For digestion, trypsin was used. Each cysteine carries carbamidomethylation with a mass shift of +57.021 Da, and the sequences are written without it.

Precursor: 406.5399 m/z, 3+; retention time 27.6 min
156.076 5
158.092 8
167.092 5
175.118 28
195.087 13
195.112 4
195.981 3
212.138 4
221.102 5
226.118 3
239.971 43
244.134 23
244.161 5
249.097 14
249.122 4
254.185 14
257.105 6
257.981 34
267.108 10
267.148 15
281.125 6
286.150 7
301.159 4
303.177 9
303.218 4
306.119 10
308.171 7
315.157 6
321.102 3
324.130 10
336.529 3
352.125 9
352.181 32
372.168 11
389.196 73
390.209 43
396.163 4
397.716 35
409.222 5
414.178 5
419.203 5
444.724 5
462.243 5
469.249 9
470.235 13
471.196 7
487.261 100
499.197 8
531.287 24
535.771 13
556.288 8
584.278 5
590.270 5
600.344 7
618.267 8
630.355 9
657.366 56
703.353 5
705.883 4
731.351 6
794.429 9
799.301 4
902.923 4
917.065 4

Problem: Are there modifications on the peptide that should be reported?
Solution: None to report.

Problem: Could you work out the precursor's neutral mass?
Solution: From (m/z − 1.00728) × 3 we get 1216.598 Da.

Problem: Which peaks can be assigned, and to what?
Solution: {"175.118": "y1", "303.177": "y2", "390.209": "y3", "487.261": "y4", "244.134": "y4++", "600.344": "y5", "657.366": "y6", "794.429": "y7", "397.716": "y7++", "462.243": "y8++", "535.771": "y9++", "281.125": "b4++", "618.267": "b5", "731.351": "b6", "158.092": "y1-NH3", "286.150": "y2-NH3", "469.249": "y4-H2O", "470.235": "y4-NH3", "267.148": "a2", "590.270": "a5", "703.353": "a6", "167.092": "int. HG-CO", "195.087": "int. HG", "249.097": "int. EH-H2O", "267.108": "int. EH", "306.119": "int. EHG-H2O", "308.171": "int. HGL", "324.130": "int. EHG", "396.163": "int. FEH-H2O", "414.178": "int. FEH", "471.196": "int. FEHG"}

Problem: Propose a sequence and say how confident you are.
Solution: FFEHGLPSQR 99%

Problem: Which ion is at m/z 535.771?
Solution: The peak at m/z 535.771 belongs to y9++, i.e. the last 9 residues (FEHGLPSQR), charge 2+.

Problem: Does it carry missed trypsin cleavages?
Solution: Zero.